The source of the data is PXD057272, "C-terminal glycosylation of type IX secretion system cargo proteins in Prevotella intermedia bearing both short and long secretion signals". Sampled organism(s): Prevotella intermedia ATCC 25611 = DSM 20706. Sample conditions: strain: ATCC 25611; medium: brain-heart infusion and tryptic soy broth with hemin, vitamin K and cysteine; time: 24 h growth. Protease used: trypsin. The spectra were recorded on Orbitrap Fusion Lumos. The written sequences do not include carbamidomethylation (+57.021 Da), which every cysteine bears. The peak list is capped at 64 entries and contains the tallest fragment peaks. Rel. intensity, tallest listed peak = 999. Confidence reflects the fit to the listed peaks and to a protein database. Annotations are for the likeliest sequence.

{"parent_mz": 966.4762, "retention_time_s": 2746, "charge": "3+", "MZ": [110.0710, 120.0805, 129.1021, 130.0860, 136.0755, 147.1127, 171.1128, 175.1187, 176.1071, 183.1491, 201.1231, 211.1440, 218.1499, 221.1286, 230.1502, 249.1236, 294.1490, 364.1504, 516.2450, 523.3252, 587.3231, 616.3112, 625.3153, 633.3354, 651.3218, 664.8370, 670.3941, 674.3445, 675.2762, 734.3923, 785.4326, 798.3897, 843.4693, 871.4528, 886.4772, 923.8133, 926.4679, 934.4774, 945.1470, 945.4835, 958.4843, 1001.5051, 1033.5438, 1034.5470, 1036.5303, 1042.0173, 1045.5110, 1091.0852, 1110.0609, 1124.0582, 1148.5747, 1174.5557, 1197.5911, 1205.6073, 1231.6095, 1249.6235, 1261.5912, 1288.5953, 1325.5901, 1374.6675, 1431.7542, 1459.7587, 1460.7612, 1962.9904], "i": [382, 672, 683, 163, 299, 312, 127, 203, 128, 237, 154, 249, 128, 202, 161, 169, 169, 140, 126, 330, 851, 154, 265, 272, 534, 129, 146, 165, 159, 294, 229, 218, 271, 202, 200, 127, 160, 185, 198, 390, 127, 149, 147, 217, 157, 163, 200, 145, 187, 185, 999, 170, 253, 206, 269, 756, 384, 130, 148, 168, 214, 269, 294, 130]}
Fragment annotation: imm(H) 110.0710, imm(F) 120.0805, y(1)-H2O 129.1021, y(1)-NH3 130.0860, y(1) 147.1127, int(PL-CO) 183.1491, int(LS) 201.1231, int(PL) 211.1440, a(2) 221.1286, y(2)-CH4SO 230.1502, b(2) 249.1236, y(2) 294.1490, b(3) 364.1504, int(PGFVD) 516.2450, y(5)-CH4SO 587.3231, b(5)-NH3 616.3112, b(11)++ 625.3153, b(5) 633.3354, y(5) 651.3218, b(12)-H2O++ 664.8370, y(6)-CH4SO 734.3923, y(6) 798.3897, y(7)-CH4SO 871.4528, b(8) 934.4774, precursor-CH4SO+++ 945.1470, precursor-CH4SO+++ isotope 945.4835, y(8)-CH4SO 958.4843, b(9) 1033.5438, b(19)-NH3++ 1042.0173, y(9)-CH4SO 1045.5110, b(20)++ 1124.0582, b(10) 1148.5747, y(10)-CH4SO 1174.5557, b(11)-H2O 1231.6095, b(11) 1249.6235, y(11)-CH4SO 1261.5912, y(11) 1325.5901, y(12)-CH4SO 1374.6675, b(13) 1459.7587, b(13) isotope 1460.7612, b(18) 1962.9904
Peptide matches:
#1 FTDIRPGFVDTPLLSESSHFPM(ox)LM(ox)K [99%]
Mods: oxidation on M22 and oxidation on M24; Calculated monoisotopic mass: 2896.4139 Da; Explained intensity: 73%; Bonds covered: 14 of 24; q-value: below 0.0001; Order taken from the database: F1-T2, I4-R5, P6-F8, P12-L13, S15-S18, P21-L23